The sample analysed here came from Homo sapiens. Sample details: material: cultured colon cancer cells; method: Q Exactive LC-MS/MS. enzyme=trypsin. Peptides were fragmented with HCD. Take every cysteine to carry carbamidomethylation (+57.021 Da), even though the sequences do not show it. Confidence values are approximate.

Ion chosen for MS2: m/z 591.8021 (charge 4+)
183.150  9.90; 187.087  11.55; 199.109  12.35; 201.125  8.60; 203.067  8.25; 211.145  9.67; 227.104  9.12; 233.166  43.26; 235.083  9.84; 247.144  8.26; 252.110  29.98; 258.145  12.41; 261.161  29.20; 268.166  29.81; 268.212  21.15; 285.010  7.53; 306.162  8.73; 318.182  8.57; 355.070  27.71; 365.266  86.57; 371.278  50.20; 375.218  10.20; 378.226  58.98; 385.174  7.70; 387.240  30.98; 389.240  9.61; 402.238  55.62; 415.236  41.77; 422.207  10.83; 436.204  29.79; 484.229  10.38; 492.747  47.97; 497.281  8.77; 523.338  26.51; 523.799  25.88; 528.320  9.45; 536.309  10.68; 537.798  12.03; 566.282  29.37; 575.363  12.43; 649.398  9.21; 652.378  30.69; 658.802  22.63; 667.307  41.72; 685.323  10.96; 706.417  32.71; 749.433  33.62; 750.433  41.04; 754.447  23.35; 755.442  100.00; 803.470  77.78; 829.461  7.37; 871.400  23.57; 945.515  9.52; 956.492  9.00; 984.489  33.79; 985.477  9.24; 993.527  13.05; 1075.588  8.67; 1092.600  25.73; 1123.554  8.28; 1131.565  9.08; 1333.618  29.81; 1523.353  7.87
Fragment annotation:
y3 +IEK: 389.240
y4 +F: 536.309
y5 +L: 649.398
y6 +G: 706.417
y7 +P: 803.470
y7 2+: 402.238
b2 +NH: 252.110
b5 +NRY: 685.323
b6 +W: 871.400
b6 2+: 436.204
b7 +L: 984.489
b7 2+: 492.747
b8 +F: 1131.565
b8 2+: 566.282
b10 +SD: 1333.618
b10 2+: 667.307
y2-H2O: 258.145
b2-NH3: 235.083
b7-NH3 2+: 484.229
b10-NH3 2+: 658.802
a7: 956.492
PGL internal: 268.166
GLF internal: 318.182
PGLF internal: 415.236
PGLFI internal: 528.320
Match: NHNRYWLFSDEVPGLFIEK (confidence 0.99)
PTMs: none; Error: +4.0 ppm; Backbone bonds with an ion: 11 of 18; Protein: Tyrosine-protein kinase BAZ1B (BAZ1B, Q9UIG0); Residues: 908-926